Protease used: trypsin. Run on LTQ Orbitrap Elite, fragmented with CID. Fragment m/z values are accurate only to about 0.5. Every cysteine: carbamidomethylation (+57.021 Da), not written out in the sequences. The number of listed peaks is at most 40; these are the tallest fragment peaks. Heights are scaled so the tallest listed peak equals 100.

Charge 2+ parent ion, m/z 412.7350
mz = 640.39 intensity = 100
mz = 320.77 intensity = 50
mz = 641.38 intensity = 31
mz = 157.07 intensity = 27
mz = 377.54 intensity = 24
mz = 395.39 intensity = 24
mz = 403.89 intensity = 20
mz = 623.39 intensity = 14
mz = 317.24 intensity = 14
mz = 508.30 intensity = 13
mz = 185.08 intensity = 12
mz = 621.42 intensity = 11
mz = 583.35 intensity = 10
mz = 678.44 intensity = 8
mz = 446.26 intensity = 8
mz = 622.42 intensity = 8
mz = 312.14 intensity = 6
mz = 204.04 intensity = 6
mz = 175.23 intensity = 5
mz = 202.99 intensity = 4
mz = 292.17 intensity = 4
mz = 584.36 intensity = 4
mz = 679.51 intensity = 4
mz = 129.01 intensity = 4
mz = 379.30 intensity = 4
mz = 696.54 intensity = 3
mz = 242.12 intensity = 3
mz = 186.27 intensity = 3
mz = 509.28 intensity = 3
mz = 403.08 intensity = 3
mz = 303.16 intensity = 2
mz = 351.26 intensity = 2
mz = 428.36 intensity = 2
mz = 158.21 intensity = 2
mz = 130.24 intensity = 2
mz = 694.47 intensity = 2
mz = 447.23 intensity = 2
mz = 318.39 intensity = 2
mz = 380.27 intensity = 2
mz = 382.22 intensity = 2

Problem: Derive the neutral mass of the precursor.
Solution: Taking the proton mass 1.00728 off the m/z and then multiplying by 2 gives 823.455 Da.

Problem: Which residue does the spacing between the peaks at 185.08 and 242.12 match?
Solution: It works out to 57.04, which fits glycine (G) (residue mass 57.02).

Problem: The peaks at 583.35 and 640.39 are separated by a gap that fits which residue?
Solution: The spacing comes out at 57.04. That corresponds to glycine (G), residue mass 57.02.

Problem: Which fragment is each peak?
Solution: 204.04 y2, 317.24 y3, 446.26 y4, 583.35 y5, 292.17 y5 2+, 640.39 y6, 320.77 y6 2+, 377.54 y7 2+, 185.08 b2, 242.12 b3, 379.30 b4, 508.30 b5, 621.42 b6, 678.44 b7, 428.36 y4-H2O, 623.39 y6-NH3, 157.07 a2, 351.26 a4, 403.89 parent-H2O 2+, 447.23 y4 iso1, 509.28 b5 iso1, 584.36 y5 iso1, 641.38 y6 iso1, 679.51 b7 iso1

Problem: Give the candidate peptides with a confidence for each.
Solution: ALGHEIGK (99%)